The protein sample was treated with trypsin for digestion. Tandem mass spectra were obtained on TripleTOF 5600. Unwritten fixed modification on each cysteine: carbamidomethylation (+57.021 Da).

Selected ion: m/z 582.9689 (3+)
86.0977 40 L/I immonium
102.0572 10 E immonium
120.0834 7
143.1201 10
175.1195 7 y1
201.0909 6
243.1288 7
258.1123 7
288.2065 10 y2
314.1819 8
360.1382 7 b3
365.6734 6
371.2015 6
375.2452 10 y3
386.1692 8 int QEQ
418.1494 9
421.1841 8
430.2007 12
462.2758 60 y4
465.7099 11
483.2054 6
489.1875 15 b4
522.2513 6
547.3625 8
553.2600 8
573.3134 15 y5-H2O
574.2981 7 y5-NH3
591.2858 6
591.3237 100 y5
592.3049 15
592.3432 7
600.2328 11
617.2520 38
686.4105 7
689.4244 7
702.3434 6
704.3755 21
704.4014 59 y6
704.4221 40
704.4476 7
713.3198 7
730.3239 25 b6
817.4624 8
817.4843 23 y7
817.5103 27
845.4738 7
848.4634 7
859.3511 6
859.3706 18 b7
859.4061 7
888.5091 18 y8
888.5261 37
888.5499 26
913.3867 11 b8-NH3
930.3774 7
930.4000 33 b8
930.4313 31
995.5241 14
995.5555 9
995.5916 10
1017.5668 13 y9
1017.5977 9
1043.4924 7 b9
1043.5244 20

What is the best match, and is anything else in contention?
ACQEQIEALLESSLR (prob. 0.99)